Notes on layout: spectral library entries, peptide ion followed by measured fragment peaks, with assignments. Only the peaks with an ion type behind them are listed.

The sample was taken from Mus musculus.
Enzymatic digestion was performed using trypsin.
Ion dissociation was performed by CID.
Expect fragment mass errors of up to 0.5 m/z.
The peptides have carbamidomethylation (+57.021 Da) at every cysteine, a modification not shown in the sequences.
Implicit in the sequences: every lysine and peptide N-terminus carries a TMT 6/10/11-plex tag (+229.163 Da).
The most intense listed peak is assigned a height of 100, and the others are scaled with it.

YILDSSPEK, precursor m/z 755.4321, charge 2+
734.2 -> I=100 <b_4>;
776.2 -> I=82 <y_5>;
602.3 -> I=47 <y_3>;
746.2 -> I=37 <prec-H2O++>;
1117.4 -> I=29 <y_8>;
891.2 -> I=26 <y_6>;
506.2 -> I=25 <b_2>;
619.3 -> I=24 <b_3>;
393.2 -> I=24 <b_1>;
1004.4 -> I=23 <y_7>;
376.2 -> I=20 <y_1>;
908.2 -> I=19 <b_6>;
1134.3 -> I=15 <b_8>;
689.2 -> I=15 <y_4>;
821.3 -> I=11 <b_5>;
777.2 -> I=7 <y_5 isotope>;
909.1 -> I=7 <b_6 isotope>;
365.1 -> I=6 <a_1>;
880.2 -> I=5 <a_6>;
478.2 -> I=5 <a_2>;
793.2 -> I=4 <a_5>;
890.2 -> I=4 <b_6-H2O>
Confidence in the match: secure, 99%

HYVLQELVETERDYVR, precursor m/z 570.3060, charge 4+
705.0 -> I=100 <y_11++>;
769.0 -> I=98 <y_12++>;
825.6 -> I=69 <y_13++>;
550.8 -> I=63 <y_13+++>;
640.5 -> I=50 <y_10++>;
500.4 -> I=48 <b_6++>;
583.9 -> I=43 <y_9++>;
629.1 -> I=42 <b_3>;
435.8 -> I=37 <b_5++>;
371.7 -> I=30 <b_4++>;
315.2 -> I=30 <b_3++>;
556.9 -> I=25 <b_7++>;
534.3 -> I=19 <y_8++>;
742.3 -> I=19 <b_4>;
530.1 -> I=17 <b_2>;
630.3 -> I=16 <b_3 isotope>;
513.0 -> I=14 <y_12+++>;
367.1 -> I=13 <b_1>;
743.4 -> I=7 <b_4 isotope>;
531.2 -> I=5 <b_2 isotope>;
437.1 -> I=5 <y_3>;
368.1 -> I=2 <b_1 isotope>
Confidence in the match: secure, 99%

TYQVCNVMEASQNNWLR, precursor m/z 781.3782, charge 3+
1028.0 -> I=100 <b_15++>;
677.7 -> I=49 <b_9++>;
1094.3 -> I=36 <b_7>;
757.0 -> I=36 <b_11++>;
702.1 -> I=35 <y_5>;
917.3 -> I=35 <y_7>;
713.1 -> I=35 <b_10++>;
1084.5 -> I=32 <b_16++>;
613.3 -> I=28 <b_8++>;
934.7 -> I=24 <b_14++>;
775.5 -> I=23 <prec-H2O+++>;
830.1 -> I=21 <y_6>;
474.1 -> I=20 <y_3>;
288.2 -> I=19 <y_2>;
877.7 -> I=18 <b_13++>;
588.1 -> I=16 <y_4>;
988.2 -> I=15 <y_8>;
721.1 -> I=15 <b_4>;
1248.4 -> I=14 <y_10>;
995.1 -> I=13 <b_6>;
1117.3 -> I=13 <y_9>;
624.7 -> I=12 <y_10++>;
918.2 -> I=12 <y_7 isotope>;
1095.3 -> I=12 <b_7 isotope>;
1225.3 -> I=10 <b_8>;
900.1 -> I=10 <y_7-NH3>;
1407.5 -> I=10 <b_10-H2O>;
1354.4 -> I=9 <b_9>;
1076.4 -> I=9 <b_7-H2O>
Confidence in the match: secure, 99%